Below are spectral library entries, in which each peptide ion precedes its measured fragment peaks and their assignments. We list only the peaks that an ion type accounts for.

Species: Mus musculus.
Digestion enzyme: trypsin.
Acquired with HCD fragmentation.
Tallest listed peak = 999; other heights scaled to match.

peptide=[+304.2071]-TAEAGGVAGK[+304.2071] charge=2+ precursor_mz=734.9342
[1063.604, 517] [y9] [1018.549, 421] [b9]
[992.570, 460] [y8] [961.531, 568] [b8]
[890.490, 999] [b7] [863.528, 672] [y7]
[862.496, 138] [a7] [792.491, 701] [y6]
[791.422, 380] [b6] [725.932, 271] [p-H2O 2+]
[718.442, 311] [y5-NH3] [678.447, 170] [y4]
[677.379, 569] [b4] [606.341, 866] [b3]
[579.379, 939] [y3] [508.342, 743] [y2]
[477.301, 251] [b2] [451.321, 689] [y1]
[406.264, 604] [b1] [305.215, 450] [cleaved tag]
How sure: confident, 99%

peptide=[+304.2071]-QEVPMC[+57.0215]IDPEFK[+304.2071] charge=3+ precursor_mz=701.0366
[1277.619, 213] [b8] [1162.587, 48] [b7]
[1052.596, 39] [y6] [1049.504, 117] [b6]
[1021.512, 35] [a6] [939.510, 159] [y5]
[889.476, 143] [b5] [861.478, 28] [a5]
[824.483, 618] [y4] [758.438, 21] [b4]
[727.432, 148] [y3] [709.418, 62] [y3-H2O]
[661.384, 999] [b3] [633.389, 150] [a3]
[617.242, 173] [int(PMC[+57.0215]ID)] [598.388, 429] [y2]
[562.315, 385] [b2] [534.321, 31] [a2]
[502.215, 20] [int(PMC[+57.0215]I)] [451.320, 382] [y1]
[433.273, 109] [b1] [412.746, 113] [y4 2+]
[389.149, 107] [int(C[+57.0215]ID)] [389.131, 114] [int(PMC[+57.0215])]
[342.130, 48] [int(DPE)] [305.215, 38] [cleaved tag]
[274.123, 17] [int(C[+57.0215]I)] [246.127, 122] [int(C[+57.0215]I-CO)]
[229.101, 99] [int(PM)] [227.103, 218] [int(PE)]
[213.086, 29] [int(DP)] [201.105, 68] [int(PM-CO)]
[199.108, 130] [int(PE-CO)] [185.092, 30] [int(DP-CO)]
[120.081, 222] [immonium F]
How sure: confident, 99%

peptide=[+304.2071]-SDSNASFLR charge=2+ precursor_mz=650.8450
[1126.568, 181] [b8] [1013.488, 251] [b7]
[995.477, 119] [b7-H2O] [985.494, 67] [a7]
[909.442, 117] [y8] [892.419, 29] [y8-NH3]
[891.436, 20] [y8-H2O] [866.419, 274] [b6]
[848.409, 208] [b6-H2O] [838.424, 25] [a6]
[794.416, 999] [y7] [779.387, 145] [b5]
[777.393, 17] [y7-NH3] [776.405, 40] [y7-H2O]
[751.392, 37] [a5] [708.349, 157] [b4]
[707.383, 41] [y6] [690.358, 46] [y6-NH3]
[680.353, 17] [a4] [642.333, 77] [p-NH3 2+]
[641.840, 245] [p-H2O 2+] [594.306, 47] [b3]
[593.340, 58] [y5] [522.305, 47] [y4]
[507.275, 308] [b2] [505.276, 24] [y4-NH3]
[435.270, 33] [y3] [418.245, 69] [y3-NH3]
[392.247, 57] [b1] [305.213, 20] [cleaved tag]
[288.203, 49] [y2] [271.177, 140] [y2-NH3]
[261.160, 27] [int(FL)] [235.108, 19] [int(SF)]
[233.165, 41] [int(FL-CO)] [207.113, 23] [int(SF-CO)]
[175.119, 564] [y1] [158.093, 96] [y1-NH3]
[157.108, 22] [y1-H2O] [120.081, 305] [immonium F]
How sure: confident, 99%